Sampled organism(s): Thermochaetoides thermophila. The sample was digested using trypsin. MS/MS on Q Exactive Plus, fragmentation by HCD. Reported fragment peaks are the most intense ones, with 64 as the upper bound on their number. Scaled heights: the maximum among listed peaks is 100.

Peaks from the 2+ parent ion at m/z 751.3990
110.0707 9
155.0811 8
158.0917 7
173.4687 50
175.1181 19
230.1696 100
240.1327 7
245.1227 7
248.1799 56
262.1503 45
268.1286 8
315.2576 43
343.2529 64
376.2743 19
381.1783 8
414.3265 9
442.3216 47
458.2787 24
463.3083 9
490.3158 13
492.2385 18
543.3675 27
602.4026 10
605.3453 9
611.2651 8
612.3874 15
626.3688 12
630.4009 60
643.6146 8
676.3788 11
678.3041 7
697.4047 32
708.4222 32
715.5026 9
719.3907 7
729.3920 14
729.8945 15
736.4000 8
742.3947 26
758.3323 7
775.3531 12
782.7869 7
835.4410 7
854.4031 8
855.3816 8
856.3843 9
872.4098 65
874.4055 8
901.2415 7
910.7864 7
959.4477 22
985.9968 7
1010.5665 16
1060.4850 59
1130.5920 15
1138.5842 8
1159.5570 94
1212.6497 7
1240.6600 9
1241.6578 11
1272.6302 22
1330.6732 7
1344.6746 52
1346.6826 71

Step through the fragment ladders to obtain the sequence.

The neutral mass of the precursor (m/z 751.3990, 2+) is 1500.783 Da.

Beginning at water plus a proton (19.018), read the y ions from the C-terminus:
y1 175.1181: +156.1003 = R
y2 262.1503: +87.0322 = S
y4 492.2385: +230.0882 = a mass that would fit E + T
y 678.3041: +186.0656 = a mass that would fit W, or A + D, or E + G
y 775.3531: +97.0490 = P
y 872.4098: +97.0567 = P
y 959.4477: +87.0379 = S
y 1060.4850: +101.0373 = T
y 1159.5570: +99.0720 = V
From the final y ion to the whole peptide (MH+): 342.23 = L/I with the terminal +229.16

Starting from a proton (1.007), the b series reads from the N-terminus:
b1 343.2529: +342.2456 = L/I with the terminal +229.16
b2 442.3216: +99.0687 = V
b3 543.3675: +101.0459 = T
b4 630.4009: +87.0334 = S
b 1010.5665: +380.1656 = an unassigned stretch
b 1240.6600: +230.0935 = a mass that would fit E + T, or M + V
Between the last b ion and the whole peptide (MH+ - H2O): 243.12 = a mass that would fit G + W, or R + S

Reading, N- to C-terminus: [+229.1629]-LVTSPP[186.0656 Da][230.0935 Da]SR (unresolved stretches are given as masses). L is written for L/I.

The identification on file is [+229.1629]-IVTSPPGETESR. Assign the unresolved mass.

The gap of 186.0656 is GE, calculated 186.064.
The gap of 230.0935 is TE, calculated 230.090.
Calculated mass 1500.799 Da; observed 1500.783 Da.

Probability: 0.90
Marked peaks: 155.0811 = int(PG); 158.0917 = y1-17; 175.1181 = y1; 230.1696 = cleaved tag; 245.1227 = y2-17; 262.1503 = y2; 315.2576 = a1; 343.2529 = b1; 381.1783 = int(PPGE); 414.3265 = a2; 442.3216 = b2; 492.2385 = y4; 543.3675 = b3; 602.4026 = a4; 611.2651 = int(PPGETE); 612.3874 = b4-18; 630.4009 = b4; 678.3041 = y6; 742.3947 = prec-18^2; 758.3323 = y7-17; 775.3531 = y7; 854.4031 = y8-18; 855.3816 = y8-17; 872.4098 = y8; 959.4477 = y9; 1010.5665 = b8; 1060.4850 = y10; 1159.5570 = y11; 1240.6600 = b10; 1241.6578 = b10 iso1